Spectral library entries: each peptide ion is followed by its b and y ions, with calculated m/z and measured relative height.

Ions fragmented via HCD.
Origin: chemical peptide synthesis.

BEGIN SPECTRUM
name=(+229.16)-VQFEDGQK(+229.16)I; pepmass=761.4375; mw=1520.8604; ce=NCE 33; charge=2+
# m/z, rel_int, ion
1193.636, 0.240, y8
1065.578, 0.170, y7
1033.515, 0.080, b7
918.509, 0.130, y6
905.457, 0.040, b6
848.435, 0.720, b5
789.467, 0.200, y5
733.408, 0.220, b4
695.890, 0.430, b8++
674.440, 1.000, y4
617.418, 0.050, y3
604.366, 0.140, b3
597.322, 0.010, y8++
489.360, 0.200, y2
457.297, 0.450, b2
329.239, 0.790, b1
END SPECTRUM

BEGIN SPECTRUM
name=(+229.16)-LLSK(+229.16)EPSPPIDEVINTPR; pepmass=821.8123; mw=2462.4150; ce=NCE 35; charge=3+
# m/z, rel_int, ion
1563.801, 0.080, y14
1434.759, 0.770, y13
1337.706, 0.110, y12
1250.674, 0.740, y11
1213.756, 0.220, b7
1153.621, 0.970, y10
1145.159, 0.090, b17++
1126.724, 0.050, b6
1061.091, 0.160, y17++
1046.109, 0.040, b15++
1029.671, 0.260, b5
1004.549, 0.120, y16++
989.087, 0.050, b14++
961.033, 0.060, y15++
943.484, 0.320, y8
932.545, 0.210, b13++
900.628, 0.080, b4
883.011, 0.420, b12++
828.457, 0.720, y7
818.490, 0.380, b11++
760.976, 0.110, b10++
704.434, 0.030, b9++
699.415, 0.250, y6
655.908, 0.060, b8++
625.841, 0.460, y11++
607.381, 0.920, b7++
600.346, 0.140, y5
577.314, 0.070, y10++
563.865, 0.230, b6++
543.370, 0.160, b3
515.339, 1.000, b5++
487.262, 0.110, y4
456.338, 0.300, b2
450.818, 0.230, b4++
373.219, 0.080, y3
343.254, 0.530, b1
272.172, 0.230, y2
175.119, 0.150, y1
END SPECTRUM

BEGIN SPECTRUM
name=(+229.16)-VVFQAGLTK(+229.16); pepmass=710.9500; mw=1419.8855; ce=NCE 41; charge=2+
# m/z, rel_int, ion
1092.661, 0.180, y8
846.525, 0.170, y6
831.493, 0.180, b6
718.466, 0.310, y5
703.434, 0.370, b4
647.429, 0.280, y4
575.375, 0.340, b3
477.323, 0.360, y2
428.307, 0.600, b2
376.276, 0.500, y1
329.239, 1.000, b1
END SPECTRUM

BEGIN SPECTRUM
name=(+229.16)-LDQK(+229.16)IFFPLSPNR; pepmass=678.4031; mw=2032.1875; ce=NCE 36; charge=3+
# m/z, rel_int, ion
1090.604, 0.120, y9
977.520, 0.170, y8
930.045, 0.210, b12++
845.978, 0.110, y12++
830.452, 0.280, y7
824.497, 0.230, b10++
788.464, 0.550, y11++
780.981, 0.230, b9++
724.439, 0.150, b8++
683.383, 0.710, y6
675.913, 1.000, b7++
602.379, 0.690, b6++
586.340, 0.100, b3
528.845, 0.520, b5++
473.247, 0.120, y4
472.302, 0.430, b4++
458.281, 0.750, b2
386.215, 0.140, y3
343.254, 0.230, b1
175.119, 0.420, y1
END SPECTRUM

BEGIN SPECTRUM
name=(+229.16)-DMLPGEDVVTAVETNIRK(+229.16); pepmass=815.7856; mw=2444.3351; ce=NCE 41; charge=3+
# m/z, rel_int, ion
1359.816, 0.100, y10
1260.747, 0.160, y9
1159.700, 0.090, y8
1088.662, 0.090, y7
1086.534, 0.110, b8
989.594, 0.100, y6
987.465, 0.530, b7
929.018, 0.120, y15++
880.491, 0.080, y14++
860.552, 0.090, y5
743.396, 0.080, b5
686.374, 0.070, b4
630.877, 0.090, y9++
589.322, 1.000, b3
476.238, 0.880, b2
430.779, 0.140, y5++
376.276, 0.480, y1
345.197, 0.790, b1
END SPECTRUM

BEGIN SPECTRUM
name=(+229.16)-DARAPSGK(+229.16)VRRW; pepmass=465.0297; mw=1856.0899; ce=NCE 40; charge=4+
# m/z, rel_int, ion
643.388, 0.030, y9++
607.870, 0.040, y8++
504.974, 0.390, y11+++
499.640, 0.410, b10+++
481.295, 0.020, y10+++
447.607, 0.050, b9+++
429.261, 0.040, y9+++
416.234, 0.080, b2
414.584, 0.050, b8+++
405.582, 0.040, y8+++
361.198, 0.050, y2
345.197, 1.000, b1
322.190, 0.040, b4++
286.671, 0.380, b3++
END SPECTRUM

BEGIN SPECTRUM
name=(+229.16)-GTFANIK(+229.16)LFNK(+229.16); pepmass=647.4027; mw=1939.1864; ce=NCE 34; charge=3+
# m/z, rel_int, ion
1107.729, 0.050, y5
833.472, 0.150, b6
827.508, 0.090, y10++
782.966, 0.210, b10++
776.984, 0.130, y9++
750.471, 0.440, y4
725.945, 0.300, b9++
720.388, 0.280, b5
703.450, 0.190, y8++
667.932, 0.160, y7++
652.411, 0.550, b8++
637.387, 0.590, y3
610.910, 0.190, y6++
606.345, 0.170, b4
595.869, 1.000, b7++
554.368, 0.340, y5++
535.308, 0.160, b3
490.319, 0.360, y2
388.239, 0.120, b2
376.276, 0.330, y1
319.197, 0.020, y3++
287.192, 0.140, b1
END SPECTRUM

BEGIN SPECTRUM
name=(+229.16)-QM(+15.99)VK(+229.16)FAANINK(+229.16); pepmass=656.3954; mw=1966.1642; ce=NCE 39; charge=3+
# m/z, rel_int, ion
1006.588, 0.220, y7
859.520, 0.370, y6
796.455, 0.050, b10++
788.483, 0.450, y5
731.961, 0.250, y9++
717.446, 0.470, y4
682.427, 0.270, y8++
625.870, 0.110, b7++
603.403, 0.430, y3
590.352, 0.110, b6++
554.833, 0.090, b5++
505.264, 0.080, b2
490.319, 1.000, y2
481.299, 0.080, b4++
376.276, 0.680, y1
358.229, 0.880, b1
120.081, 0.050, imm F
END SPECTRUM

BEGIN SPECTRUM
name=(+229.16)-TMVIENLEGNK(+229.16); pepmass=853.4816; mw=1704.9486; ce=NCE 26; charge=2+
# m/z, rel_int, ion
1244.705, 0.333, y9
1159.623, 0.667, b8
1145.636, 0.667, y8
1032.552, 0.667, y7
1030.580, 0.333, b7
917.496, 0.333, b6
903.510, 0.667, y6
803.453, 0.667, b5
789.467, 0.333, y5
676.383, 0.333, y4
674.411, 0.667, b4
561.327, 1.000, b3
547.340, 1.000, y3
462.258, 0.667, b2
376.276, 0.667, y1
331.218, 0.667, b1
END SPECTRUM

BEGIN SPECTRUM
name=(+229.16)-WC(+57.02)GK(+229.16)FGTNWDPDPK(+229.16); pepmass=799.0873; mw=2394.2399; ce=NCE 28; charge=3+
# m/z, rel_int, ion
990.506, 0.020, y13++
961.967, 0.530, b12++
910.491, 0.010, y12++
855.927, 0.910, b10++
800.435, 0.030, y5
705.374, 0.110, b8++
685.408, 0.350, y4
648.352, 0.040, b7++
597.828, 0.030, b6++
588.355, 0.010, y3
569.318, 0.020, b5++
495.783, 0.020, b4++
473.328, 1.000, y2
416.250, 0.030, b1
376.276, 0.040, y1
343.208, 0.010, y4++
END SPECTRUM

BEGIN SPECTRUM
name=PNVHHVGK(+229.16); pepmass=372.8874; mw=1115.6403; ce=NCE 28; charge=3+
# m/z, rel_int, ion
669.424, 0.280, y4
585.289, 0.120, b5
532.366, 0.560, y3
510.301, 0.610, y7++
453.280, 0.100, y6++
448.230, 0.140, b4
433.297, 1.000, y2
403.745, 0.380, y5++
376.276, 0.360, y1
342.682, 0.050, b6++
335.216, 0.410, y4++
311.171, 0.110, b3
293.148, 0.280, b5++
212.103, 0.230, b2
END SPECTRUM

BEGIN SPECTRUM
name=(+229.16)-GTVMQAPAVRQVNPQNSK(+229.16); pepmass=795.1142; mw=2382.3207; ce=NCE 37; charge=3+
# m/z, rel_int, ion
998.552, 0.125, y16++
985.534, 0.125, b8
961.017, 0.125, b16++
949.017, 0.250, y15++
916.505, 0.250, y6
883.497, 0.250, y14++
819.468, 0.375, y13++
817.444, 1.000, b6
802.462, 1.000, y5
791.440, 0.375, b13++
783.949, 0.375, y12++
746.407, 0.750, b5
620.855, 0.375, b10++
618.348, 0.500, b4
577.351, 0.375, y3
487.308, 0.500, b3
463.308, 0.375, y2
401.735, 0.250, y5++
388.239, 0.500, b2
376.276, 0.375, y1
287.192, 0.250, b1
END SPECTRUM

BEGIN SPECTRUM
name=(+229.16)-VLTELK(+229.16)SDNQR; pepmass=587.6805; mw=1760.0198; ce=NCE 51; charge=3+
# m/z, rel_int, ion
1218.664, 0.020, y8
1089.621, 0.020, y7
785.497, 0.090, b5
672.911, 0.040, b8++
672.413, 0.480, b4
619.279, 0.130, y5
571.881, 0.030, b6++
545.314, 0.030, y7++
543.370, 0.300, b3
532.247, 0.080, y4
442.323, 0.540, b2
417.220, 1.000, y3
329.239, 0.980, b1
303.178, 0.170, y2
175.119, 0.910, y1
END SPECTRUM

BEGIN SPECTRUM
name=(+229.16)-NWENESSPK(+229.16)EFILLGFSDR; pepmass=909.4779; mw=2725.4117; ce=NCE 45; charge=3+
# m/z, rel_int, ion
1196.631, 0.070, y10
1076.485, 0.140, b7
1067.588, 0.220, y9
989.453, 0.140, b6
960.499, 0.040, b12++
920.520, 0.090, y8
903.957, 0.090, b11++
902.421, 0.250, b5
830.423, 0.120, b10++
807.436, 0.160, y7
773.378, 0.300, b4
765.901, 0.080, b9++
694.352, 0.140, y6
659.335, 0.370, b3
581.268, 0.230, y5
530.292, 0.260, b2
524.246, 0.040, y4
377.178, 0.070, y3
344.213, 0.870, b1
290.146, 0.060, y2
175.119, 1.000, y1
END SPECTRUM